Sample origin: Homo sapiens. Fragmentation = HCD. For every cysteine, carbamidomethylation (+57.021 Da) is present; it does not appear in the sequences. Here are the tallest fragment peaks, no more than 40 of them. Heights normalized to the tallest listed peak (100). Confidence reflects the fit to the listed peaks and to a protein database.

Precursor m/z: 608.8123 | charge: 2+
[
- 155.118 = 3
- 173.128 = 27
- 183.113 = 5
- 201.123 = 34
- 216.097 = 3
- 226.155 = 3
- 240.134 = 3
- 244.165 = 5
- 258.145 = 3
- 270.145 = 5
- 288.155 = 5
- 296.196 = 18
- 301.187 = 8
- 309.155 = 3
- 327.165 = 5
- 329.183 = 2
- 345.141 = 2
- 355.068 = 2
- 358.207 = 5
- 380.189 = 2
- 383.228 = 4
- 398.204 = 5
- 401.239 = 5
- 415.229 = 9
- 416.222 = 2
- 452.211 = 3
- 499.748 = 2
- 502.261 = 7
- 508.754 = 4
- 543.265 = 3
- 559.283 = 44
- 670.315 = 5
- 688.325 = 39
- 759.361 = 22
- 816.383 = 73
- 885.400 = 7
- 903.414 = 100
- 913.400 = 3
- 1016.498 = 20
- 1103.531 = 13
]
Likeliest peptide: LSLSGAEGSGGGPK
Assignment confidence: 0.99
Modified residues: none
Formula: C50H85N15O20
Intensity explained: 97%
Bond coverage: 12 of 13
Residues whose order the peaks leave open: P13-K14
Peaks accounted for: 244.165 [y2], 301.187 [y3], 358.207 [y4], 415.229 [y5], 502.261 [y6], 559.283 [y7], 688.325 [y8], 759.361 [y9], 380.189 [y9++], 816.383 [y10], 903.414 [y11], 452.211 [y11++], 1016.498 [y12], 508.754 [y12++], 1103.531 [y13], 201.123 [b2], 401.239 [b4], 226.155 [y2-H2O], 398.204 [y5-NH3], 670.315 [y8-H2O], 885.400 [y11-H2O], 499.748 [y12-H2O++], 543.265 [y13-H2O++], 183.113 [b2-H2O], 296.196 [b3-H2O], 383.228 [b4-H2O], 173.128 [a2], 216.097 [internal SGA], 240.134 [internal LSG-H2O], 258.145 [internal LSG], 270.145 [internal SLS-H2O], 288.155 [internal SLS], 329.183 [internal LSGA], 345.141 [internal SGAE]